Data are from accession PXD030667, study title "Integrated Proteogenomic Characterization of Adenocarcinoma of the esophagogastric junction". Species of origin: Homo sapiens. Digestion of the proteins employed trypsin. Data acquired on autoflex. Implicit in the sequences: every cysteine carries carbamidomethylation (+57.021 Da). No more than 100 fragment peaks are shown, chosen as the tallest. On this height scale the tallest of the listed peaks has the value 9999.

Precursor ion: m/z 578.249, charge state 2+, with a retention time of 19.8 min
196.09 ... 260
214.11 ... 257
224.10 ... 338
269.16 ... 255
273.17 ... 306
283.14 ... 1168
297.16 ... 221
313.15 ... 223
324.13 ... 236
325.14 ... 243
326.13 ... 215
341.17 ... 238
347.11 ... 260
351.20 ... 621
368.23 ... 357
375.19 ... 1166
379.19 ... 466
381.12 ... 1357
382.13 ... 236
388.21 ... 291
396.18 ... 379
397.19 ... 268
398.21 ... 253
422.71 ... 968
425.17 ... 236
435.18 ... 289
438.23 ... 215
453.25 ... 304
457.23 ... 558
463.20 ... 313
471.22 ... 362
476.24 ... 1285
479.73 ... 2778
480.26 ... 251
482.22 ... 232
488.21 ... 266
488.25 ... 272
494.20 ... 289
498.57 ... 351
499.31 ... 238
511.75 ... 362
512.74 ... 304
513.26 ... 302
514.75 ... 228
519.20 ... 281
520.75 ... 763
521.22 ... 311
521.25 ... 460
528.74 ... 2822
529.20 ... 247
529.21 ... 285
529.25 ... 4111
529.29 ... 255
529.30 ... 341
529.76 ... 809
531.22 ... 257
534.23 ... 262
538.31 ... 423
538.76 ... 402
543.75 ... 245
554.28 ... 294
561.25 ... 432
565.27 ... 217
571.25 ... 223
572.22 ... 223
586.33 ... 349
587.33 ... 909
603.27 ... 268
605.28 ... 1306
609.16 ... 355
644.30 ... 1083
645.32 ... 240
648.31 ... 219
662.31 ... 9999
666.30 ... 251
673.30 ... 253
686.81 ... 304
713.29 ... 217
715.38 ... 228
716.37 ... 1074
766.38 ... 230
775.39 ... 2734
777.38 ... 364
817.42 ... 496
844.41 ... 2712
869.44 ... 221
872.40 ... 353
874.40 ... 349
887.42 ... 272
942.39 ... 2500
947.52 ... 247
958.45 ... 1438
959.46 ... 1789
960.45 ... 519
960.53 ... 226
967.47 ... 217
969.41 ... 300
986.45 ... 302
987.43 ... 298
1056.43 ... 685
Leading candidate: VNS[+79.9663]LGETAER - 0.99
PTMs: phosphorylation on S3
Chemical formula: C43H75N14O21P
Calculated monoisotopic mass: 1154.4969 Da
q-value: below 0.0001
Source protein: Spectrin alpha chain, non-erythrocytic 1 (SPTAN1, Q13813)
Residues: 1289-1298
Taxon: Homo sapiens
Neutral mass: 1154.483 Da
Order taken from the database: A8-R10
Marked peaks: b3-H3PO4 = 283.14, y3 = 375.19, y7-H2O^2 = 379.19, b3 = 381.12, y7^2 = 388.21, y8-H3PO4^2 = 422.71, b5-H3PO4 = 453.25, y4 = 476.24, y9-H3PO4^2 = 479.73, b4 = 494.20, y5 = 605.28, y6-H2O = 644.30, y6 = 662.31, y7 = 775.39, y8-H3PO4 = 844.41, y8 = 942.39, y9-H3PO4 = 958.45, y9 = 1056.43